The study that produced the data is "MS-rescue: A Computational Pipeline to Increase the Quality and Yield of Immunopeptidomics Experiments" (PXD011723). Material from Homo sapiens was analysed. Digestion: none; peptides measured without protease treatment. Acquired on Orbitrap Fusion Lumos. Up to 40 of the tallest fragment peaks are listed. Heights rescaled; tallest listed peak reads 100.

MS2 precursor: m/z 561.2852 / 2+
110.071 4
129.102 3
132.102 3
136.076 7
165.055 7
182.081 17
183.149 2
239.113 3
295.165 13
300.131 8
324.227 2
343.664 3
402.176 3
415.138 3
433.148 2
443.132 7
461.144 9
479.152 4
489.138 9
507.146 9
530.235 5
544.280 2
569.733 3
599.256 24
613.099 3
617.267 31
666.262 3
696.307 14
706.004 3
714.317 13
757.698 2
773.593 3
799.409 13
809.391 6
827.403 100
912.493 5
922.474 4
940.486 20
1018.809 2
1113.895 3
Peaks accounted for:
- y1 +Y, 182.08
- y2 +L, 295.17
- b2 +HT, 239.11
- b3 +Y, 402.18
- b4 +Q, 530.24
- b5 +S, 617.27
- b6 +P, 714.32
- b7 +L, 827.40
- b8 +L, 940.49
- b5-H2O, 599.26
- b5-H2O^2, 300.13
- b6-H2O, 696.31
- b7-H2O, 809.39
- b8-H2O, 922.47
- a7, 799.41
- a8, 912.49
- int PLL, 324.23
- imm. H, 110.07
- imm. Y, 136.08
Ranked matches:
#1 HTYQSPLLY: firm
PTMs: none; Molecular formula: C53H76N12O15; Precursor error: +0.5 ppm; Matched intensity: 78%; Backbone bonds with an ion: 7 of 8; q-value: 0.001; Protein match: Centromere protein M (CENPM, Q9NSP4); Protein positions: 122-130; Measured neutral mass: 1120.556 Da; Residues the ladder does not order: H1-T2